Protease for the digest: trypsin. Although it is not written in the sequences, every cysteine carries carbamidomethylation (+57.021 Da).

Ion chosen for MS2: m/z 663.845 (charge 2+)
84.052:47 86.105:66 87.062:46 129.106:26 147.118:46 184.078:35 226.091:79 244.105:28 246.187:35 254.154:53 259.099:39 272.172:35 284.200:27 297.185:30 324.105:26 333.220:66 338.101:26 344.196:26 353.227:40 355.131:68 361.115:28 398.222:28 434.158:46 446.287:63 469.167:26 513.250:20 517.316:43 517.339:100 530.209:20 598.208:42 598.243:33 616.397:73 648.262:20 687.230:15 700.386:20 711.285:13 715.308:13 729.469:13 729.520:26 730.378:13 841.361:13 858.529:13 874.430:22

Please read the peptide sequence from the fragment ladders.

A neutral mass of 1325.675 Da follows from the precursor at m/z 663.845 with charge 2+.

Series: y; read from: C-terminus; start: water plus a proton (19.018):
y1 147.118: +128.100 = K
y2 246.187: +99.069 = V
y3 333.220: +87.033 = S
y4 446.287: +113.067 = L/I
y5 517.339: +71.052 = A
y6 616.397: +99.058 = V
y7 729.469: +113.072 = L/I
y8 858.529: +129.060 = E
What remains between the final y ion and the whole peptide (MH+)? 468.15 = a gap, not read here

Take a proton (1.007) as the start and read the b series from the N-terminus:
b ion 226.091: +225.084 = a gap, not read here
b ion 355.131: +129.040 = E
b ion 469.167: +114.036 = N
b ion 598.208: +129.041 = E
b ion 711.285: +113.077 = L/I

From these steps alone: [225.084]ENELVALSVK. L = Leu or Ile.

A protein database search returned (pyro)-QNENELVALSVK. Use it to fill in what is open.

225.084: (pyro)-QN, 225.075 by calculation
Calculated mass 1325.683 Da; observed 1325.675 Da.

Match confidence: very strong, 99%
Interpreted peaks: 147.118 (y1) | 246.187 (y2) | 333.220 (y3) | 446.287 (y4) | 517.339 (y5) | 616.397 (y6) | 729.469 (y7) | 858.529 (y8) | 226.091 (b2) | 355.131 (b3) | 469.167 (b4) | 598.208 (b5) | 711.285 (b6) | 338.101 (b3-NH3) | 284.200 (internal LVA)